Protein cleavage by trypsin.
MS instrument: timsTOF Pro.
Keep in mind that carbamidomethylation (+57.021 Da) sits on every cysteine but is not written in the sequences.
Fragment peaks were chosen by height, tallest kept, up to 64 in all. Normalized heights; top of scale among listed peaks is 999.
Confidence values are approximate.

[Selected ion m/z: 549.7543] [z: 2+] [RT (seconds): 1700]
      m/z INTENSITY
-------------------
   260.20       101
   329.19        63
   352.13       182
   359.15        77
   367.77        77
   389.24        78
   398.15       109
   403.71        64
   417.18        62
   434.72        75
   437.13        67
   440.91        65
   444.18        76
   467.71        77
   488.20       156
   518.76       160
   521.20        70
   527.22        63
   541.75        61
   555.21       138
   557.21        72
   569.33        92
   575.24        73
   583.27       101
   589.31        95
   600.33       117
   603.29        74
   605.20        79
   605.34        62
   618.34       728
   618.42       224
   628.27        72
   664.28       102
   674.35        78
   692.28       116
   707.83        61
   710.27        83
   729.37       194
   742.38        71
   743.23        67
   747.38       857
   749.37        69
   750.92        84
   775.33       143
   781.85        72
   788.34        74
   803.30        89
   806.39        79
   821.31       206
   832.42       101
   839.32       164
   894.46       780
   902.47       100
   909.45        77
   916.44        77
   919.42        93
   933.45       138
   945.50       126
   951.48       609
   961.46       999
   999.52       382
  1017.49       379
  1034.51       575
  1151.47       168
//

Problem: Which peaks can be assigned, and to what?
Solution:
- 260.20: y2 +IK
- 389.24: y3 +E
- 618.34: y6 +GTA
- 747.38: y7 +E
- 894.46: y8 +F
- 951.48: y9 +G
- 352.13: b3 +M[Oxidation]GF
- 710.27: b7
- 839.32: b8 +E
- 600.33: y6-H2O
- 729.37: y7-H2O
- 933.45: y9-H2O
- 417.18: b4-CH4SO
- 575.24: b6-CH4SO
- 821.31: b8-H2O
- 359.15: int EGTA

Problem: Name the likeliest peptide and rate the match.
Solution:
1. M[Oxidation]GFEGTAEIK: 99%

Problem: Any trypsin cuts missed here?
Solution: Missed cleavages: none.

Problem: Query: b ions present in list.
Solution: b3, b7 and b8.

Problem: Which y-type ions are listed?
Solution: y2, y3, y6, y7, y8 and y9.

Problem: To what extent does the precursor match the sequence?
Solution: The calculated m/z comes out at 549.7604, for an error of -11.2 ppm.